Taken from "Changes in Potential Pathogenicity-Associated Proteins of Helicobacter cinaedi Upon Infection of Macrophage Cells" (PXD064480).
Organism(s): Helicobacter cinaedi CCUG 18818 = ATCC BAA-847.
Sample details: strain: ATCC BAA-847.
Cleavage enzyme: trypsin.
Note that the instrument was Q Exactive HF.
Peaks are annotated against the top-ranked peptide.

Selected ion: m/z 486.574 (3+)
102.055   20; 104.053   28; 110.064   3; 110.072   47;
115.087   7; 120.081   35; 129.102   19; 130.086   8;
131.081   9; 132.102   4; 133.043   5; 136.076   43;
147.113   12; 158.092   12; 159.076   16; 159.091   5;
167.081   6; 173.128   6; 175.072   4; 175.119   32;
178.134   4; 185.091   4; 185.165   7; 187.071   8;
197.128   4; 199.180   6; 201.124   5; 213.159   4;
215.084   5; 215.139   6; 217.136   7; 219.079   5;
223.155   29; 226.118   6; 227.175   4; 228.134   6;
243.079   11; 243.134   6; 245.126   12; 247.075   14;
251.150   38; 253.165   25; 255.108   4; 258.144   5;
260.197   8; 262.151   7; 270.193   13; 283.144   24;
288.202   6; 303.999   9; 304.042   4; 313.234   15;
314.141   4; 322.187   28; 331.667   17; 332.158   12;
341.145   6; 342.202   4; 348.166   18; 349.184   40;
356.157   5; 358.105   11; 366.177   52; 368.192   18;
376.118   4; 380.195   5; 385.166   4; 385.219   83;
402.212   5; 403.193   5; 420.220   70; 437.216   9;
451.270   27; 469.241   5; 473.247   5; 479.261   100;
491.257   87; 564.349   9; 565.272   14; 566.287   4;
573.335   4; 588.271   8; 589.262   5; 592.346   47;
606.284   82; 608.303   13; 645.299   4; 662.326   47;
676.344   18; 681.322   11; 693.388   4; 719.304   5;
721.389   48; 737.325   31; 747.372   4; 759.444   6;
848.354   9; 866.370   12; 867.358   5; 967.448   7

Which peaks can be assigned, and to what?
175.119 -> y(1)+ | 262.151 -> y(2)+ | 349.184 -> y(3)+ | 420.220 -> y(4)+ | 491.257 -> y(5)+ | 606.284 -> y(6)+ | 737.325 -> y(7)+ | 866.370 -> y(8)+ | 251.150 -> b(2)+ | 366.177 -> b(3)+ | 479.261 -> b(4)+ | 592.346 -> b(5)+ | 721.389 -> b(6)+ | 967.448 -> b(8)+ | 158.092 -> y(1)-NH3+ | 245.126 -> y(2)-NH3+ | 332.158 -> y(3)-NH3+ | 402.212 -> y(4)-H2O+ | 403.193 -> y(4)-NH3+ | 473.247 -> y(5)-H2O+ | 588.271 -> y(6)-H2O+ | 589.262 -> y(6)-NH3+ | 848.354 -> y(8)-H2O+ | 348.166 -> b(3)-H2O+ | 223.155 -> a(2)+ | 451.270 -> a(4)+ | 564.349 -> a(5)+ | 131.081 -> AS-CO internal | 159.076 -> AS internal | 175.072 -> SS internal | 187.071 -> DA internal | 199.180 -> II-CO internal | 215.139 -> IE-CO internal | 219.079 -> MD-CO internal | 227.175 -> II internal | 243.134 -> IE internal | 247.075 -> MD internal | 342.202 -> IDI internal | 358.105 -> EMD-H2O internal | 376.118 -> EMD internal | 102.055 -> imm(E) | 104.053 -> imm(M) | 110.072 -> imm(H)

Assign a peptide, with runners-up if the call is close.
HIDIIEMDAASSR
Conf.: 99%
Close rivals: none in contention

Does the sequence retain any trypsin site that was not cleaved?
No, none.

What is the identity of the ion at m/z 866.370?
The ion y(8)+ accounts for m/z 866.370: the last 8 residues (EMDAASSR), charge 1+.

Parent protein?
DNA polymerase III subunit gamma/tau (dnaX, A0AAI8MKR0), residues 87 to 99.

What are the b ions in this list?
b2, b3, b4, b5, b6 and b8.